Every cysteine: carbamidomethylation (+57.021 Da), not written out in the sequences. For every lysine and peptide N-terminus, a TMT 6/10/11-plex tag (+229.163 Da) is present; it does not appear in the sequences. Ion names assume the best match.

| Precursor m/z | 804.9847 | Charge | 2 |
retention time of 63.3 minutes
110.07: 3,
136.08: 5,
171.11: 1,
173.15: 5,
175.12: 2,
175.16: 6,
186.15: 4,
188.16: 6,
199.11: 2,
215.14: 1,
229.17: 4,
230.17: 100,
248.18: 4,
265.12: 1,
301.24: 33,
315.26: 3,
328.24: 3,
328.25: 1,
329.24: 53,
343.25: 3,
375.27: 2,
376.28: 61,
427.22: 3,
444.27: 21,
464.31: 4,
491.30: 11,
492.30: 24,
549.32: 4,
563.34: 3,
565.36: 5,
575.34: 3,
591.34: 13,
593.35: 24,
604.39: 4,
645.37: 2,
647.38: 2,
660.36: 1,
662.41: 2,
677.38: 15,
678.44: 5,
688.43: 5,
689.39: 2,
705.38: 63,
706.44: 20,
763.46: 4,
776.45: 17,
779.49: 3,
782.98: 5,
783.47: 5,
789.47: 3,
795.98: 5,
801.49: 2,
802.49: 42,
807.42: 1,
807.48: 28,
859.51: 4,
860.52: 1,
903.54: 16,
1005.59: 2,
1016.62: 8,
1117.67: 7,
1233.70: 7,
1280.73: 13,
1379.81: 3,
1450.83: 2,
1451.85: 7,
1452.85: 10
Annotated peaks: 376.28 [y1 +K], 491.30 [y2 +D], 604.39 [y3 +L], 802.49 [y5 +PT], 903.54 [y6 +T], 1016.62 [y7 +L], 1117.67 [y8 +T], 1280.73 [y9 +Y], 329.24 [b1 +V], 492.30 [b2 +Y], 593.35 [b3 +T], 706.44 [b4 +L], 807.48 [b5 +T], 1005.59 [b7 +PT], 1233.70 [b9 +LD], 575.34 [b3-H2O], 688.43 [b4-H2O], 789.47 [b5-H2O], 301.24 [a1], 464.31 [a2], 565.36 [a3], 678.44 [a4], 779.49 [a5], 795.98 [precursor-H2O^2], 171.11 [int(TP-CO)], 199.11 [int(TP)], 215.14 [int(TL)], 265.12 [int(YT)], 427.22 [int(PTLD)], 136.08 [imm Y], 230.17 [intact tag]
Top hit: VYTLTPTLDK
Est. probability: 99%
Other candidates: none close
Modified residues: only the fixed ones; Molecular formula: C69[13C]8H127N13[15N]2O21; Intensity explained: 68%; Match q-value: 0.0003; From protein: Arrestin, beta 2a (ARRB2, A0A669E2J7); Residues: 272-281; Organism: Oreochromis niloticus; Neutral mass: 1607.955 Da; Stretches of unproven order: P6-T7

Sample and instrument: The sample originates from Oreochromis niloticus niloticus. Nile tilapia were infected with a virulent Streptococcus agalactiae strain (HN016) or its attenuated passage-derived strain (YM001), alongside uninfected controls, to study how the pathogen causes acute meningitis. Host tissues were analysed by TMT-labelled quantitative proteomics with high-pH peptide fractionation. Conditions of this sample: fraction: 5. Proteins were proteolysed with trypsin. Fragmentation: HCD; instrument: Q Exactive.